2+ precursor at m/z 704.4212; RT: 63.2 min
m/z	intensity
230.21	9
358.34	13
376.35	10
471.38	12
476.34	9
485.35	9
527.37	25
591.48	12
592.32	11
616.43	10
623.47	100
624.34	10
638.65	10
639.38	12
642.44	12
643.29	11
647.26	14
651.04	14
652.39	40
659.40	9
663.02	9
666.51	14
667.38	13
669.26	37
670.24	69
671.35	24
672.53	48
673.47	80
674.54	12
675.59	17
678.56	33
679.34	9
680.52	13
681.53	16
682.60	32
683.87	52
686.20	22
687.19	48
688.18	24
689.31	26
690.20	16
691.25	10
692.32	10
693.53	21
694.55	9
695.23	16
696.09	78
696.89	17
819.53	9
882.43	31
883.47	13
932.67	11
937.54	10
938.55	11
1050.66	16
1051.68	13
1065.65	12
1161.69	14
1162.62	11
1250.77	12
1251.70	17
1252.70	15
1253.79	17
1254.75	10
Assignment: [TMT6plex]-QIAQFSQK[TMT6plex]
Reliability: highly likely
Other candidates: none
Modifications: a TMT 6/10/11-plex tag on the N-terminus and a TMT 6/10/11-plex tag on K8; Calculated monoisotopic mass: 1406.8287 Da; Mass error: -0.6 ppm; Explained intensity: 16%; Backbone bonds with an ion: 5 of 7; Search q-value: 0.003; Protein: Pyridine nucleotide-disulfide oxidoreductase domain-containing protein 2 (PYROXD2, Q8N2H3)
Matched peaks: y1 376.35; y3 591.48; y6 937.54; y7 1050.66; b2 471.38; b4 670.24; b4-H2O 652.39; b1 or y1-H2O 358.34; b4 isotope 671.35; y7 isotope 1051.68

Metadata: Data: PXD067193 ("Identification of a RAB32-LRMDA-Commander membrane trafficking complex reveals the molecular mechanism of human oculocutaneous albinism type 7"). The sample was prepared from Homo sapiens. Sample conditions: material: GFP-trap pulldown from cultured cells; treatment: GFP-trap pull-down; method: TMT 10plex, high-pH fractionated, SPS-MS3, Proteome Discoverer result file. Digested with trypsin. Acquired with CID fragmentation. Fragment tolerance: 0.5 m/z.